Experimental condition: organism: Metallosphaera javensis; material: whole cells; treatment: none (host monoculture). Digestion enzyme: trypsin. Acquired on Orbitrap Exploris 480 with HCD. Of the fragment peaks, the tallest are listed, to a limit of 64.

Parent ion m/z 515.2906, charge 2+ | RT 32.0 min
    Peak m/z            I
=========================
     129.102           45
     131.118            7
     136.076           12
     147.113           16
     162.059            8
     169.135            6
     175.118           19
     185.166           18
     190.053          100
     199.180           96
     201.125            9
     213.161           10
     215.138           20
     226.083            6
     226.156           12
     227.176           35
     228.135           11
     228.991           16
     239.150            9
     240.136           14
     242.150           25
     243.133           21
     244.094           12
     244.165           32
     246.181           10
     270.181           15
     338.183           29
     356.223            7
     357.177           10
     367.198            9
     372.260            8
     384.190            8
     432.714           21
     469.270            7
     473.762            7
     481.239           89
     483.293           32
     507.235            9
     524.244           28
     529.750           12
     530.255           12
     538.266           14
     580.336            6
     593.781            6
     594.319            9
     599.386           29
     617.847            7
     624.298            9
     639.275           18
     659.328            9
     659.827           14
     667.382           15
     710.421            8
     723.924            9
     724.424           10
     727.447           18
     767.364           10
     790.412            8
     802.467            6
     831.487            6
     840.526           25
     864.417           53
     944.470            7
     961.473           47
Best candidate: (ac)-M(ox)LQVQKPK - 0.99
Modifications: acetylation on the N-terminus and oxidation on M1; Molecular formula: C45H80N12O13S; Precursor mass error: -2.1 ppm; Precursor neutral mass: 1028.567 Da
Peak labels: 129.102: y1-H2O+, 147.113: y1+, 162.059: a1+, 190.053: b1+, 226.156: y2-H2O+, 242.150: y4-NH3++, 244.165: y2+, 367.198: b3-CH4SO+, 372.260: y3+, 483.293: y4-NH3+, 530.255: b4+, 599.386: y5+, 710.421: y6-NH3+, 727.447: y6+, 840.526: y7+
Apparently also in the isolation window: LLIENPPKDGEYR, 3+, precursor 515.27. Ions: 175.118: y1+, 227.176: b2+, 338.183: y2+, 524.244: y4+, 639.275: y5+, 767.364: y6+, 864.417: y7+, 961.473: y8+